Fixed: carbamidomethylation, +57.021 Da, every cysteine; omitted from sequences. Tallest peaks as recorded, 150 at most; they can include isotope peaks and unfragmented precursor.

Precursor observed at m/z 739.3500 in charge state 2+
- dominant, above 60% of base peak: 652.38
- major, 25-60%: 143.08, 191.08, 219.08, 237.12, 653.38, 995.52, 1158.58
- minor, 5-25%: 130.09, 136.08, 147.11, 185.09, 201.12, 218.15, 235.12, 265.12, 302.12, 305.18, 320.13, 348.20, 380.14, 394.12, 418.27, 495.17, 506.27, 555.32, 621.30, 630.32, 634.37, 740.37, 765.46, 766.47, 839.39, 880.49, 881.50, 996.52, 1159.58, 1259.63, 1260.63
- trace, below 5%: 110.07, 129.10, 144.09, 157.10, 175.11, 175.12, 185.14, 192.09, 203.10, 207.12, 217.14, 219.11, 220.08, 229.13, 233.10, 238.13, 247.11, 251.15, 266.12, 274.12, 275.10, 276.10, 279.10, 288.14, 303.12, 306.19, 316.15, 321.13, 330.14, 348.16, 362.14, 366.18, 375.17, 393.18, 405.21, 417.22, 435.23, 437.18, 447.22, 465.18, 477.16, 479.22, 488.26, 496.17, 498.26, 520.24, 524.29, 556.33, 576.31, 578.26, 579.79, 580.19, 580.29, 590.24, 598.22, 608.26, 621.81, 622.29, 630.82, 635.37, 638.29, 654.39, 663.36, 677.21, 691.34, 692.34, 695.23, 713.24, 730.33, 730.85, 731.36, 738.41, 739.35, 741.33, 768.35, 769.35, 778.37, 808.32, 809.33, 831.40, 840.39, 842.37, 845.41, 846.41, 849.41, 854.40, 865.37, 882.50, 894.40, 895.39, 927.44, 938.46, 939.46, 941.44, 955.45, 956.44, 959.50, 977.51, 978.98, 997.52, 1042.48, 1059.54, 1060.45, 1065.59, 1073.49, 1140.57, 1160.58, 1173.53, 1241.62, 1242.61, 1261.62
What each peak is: 147.11 y(1) +K | 218.15 y(2) +A | 305.18 y(3) +S | 418.27 y(4) +L | 555.32 y(5) +H | 652.38 y(6) +P | 765.46 y(7) +I | 880.49 y(8) +D | 995.52 y(9) +D | 498.26 y(9)^2 | 1158.58 y(10) +Y | 579.79 y(10)^2 | 1259.63 y(11) +T | 630.32 y(11)^2 | 219.08 b(2) +SM | 320.13 b(3) +T | 598.22 b(5) +YD | 713.24 b(6) +D | 1173.53 b(10) | 129.10 y(1)-H2O | 130.09 y(1)-NH3 | 201.12 y(2)-NH3 | 634.37 y(6)-H2O | 977.51 y(9)-H2O | 1140.57 y(10)-H2O | 1241.62 y(11)-H2O | 1242.61 y(11)-NH3 | 302.12 b(3)-H2O | 465.18 b(4)-H2O | 695.23 b(6)-H2O | 808.32 b(7)-H2O | 578.26 b(10)-H2O^2 | 191.08 a(2) | 739.35 prec^2 | 207.12 PH-CO internal | 233.10 MT internal | 235.12 PH internal | 237.12 TY-CO internal | 247.11 TY-H2O internal | 251.15 HL internal | 265.12 TY internal | 279.10 YD internal | 348.20 IPH internal | 362.14 TYD-H2O internal | 380.14 TYD internal | 394.12 YDD internal | 435.23 PHLS internal | 495.17 TYDD internal | 506.27 PHLSA internal | 110.07 immonium H | 136.08 immonium Y | 192.09 a(2) 13C | 220.08 b(2) 13C | 238.13 TY-CO internal 13C | 266.12 TY internal 13C | 303.12 b(3)-H2O 13C | 306.19 y(3) 13C | 321.13 b(3) 13C | 496.17 TYDD internal 13C | 556.33 y(5) 13C | 630.82 y(11)^2 13C | 635.37 y(6)-H2O 13C | 653.38 y(6) 13C | 654.39 y(6) 13C2 | 766.47 y(7) 13C | 809.33 b(7)-H2O 13C | 881.50 y(8) 13C | 882.50 y(8) 13C2 | 996.52 y(9) 13C | 997.52 y(9) 13C2 | 1159.58 y(10) 13C | 1160.58 y(10) 13C2 | 1260.63 y(11) 13C | 1261.62 y(11) 13C2
Assignment: SMTYDDIPHLSAK (very high, 99%)
Chemical formula: C64H100N16O22S
Calculated monoisotopic mass: 1476.6919 Da
Bonds covered: 11 of 12
Protein: DNA-directed RNA polymerase III subunit RPC5 (POLR3E, Q9NVU0)
Location: 36-48
Taxon: Homo sapiens
Residues whose order the peaks leave open: S1-M2

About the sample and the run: The sample was obtained from Homo sapiens. Fragmented using HCD.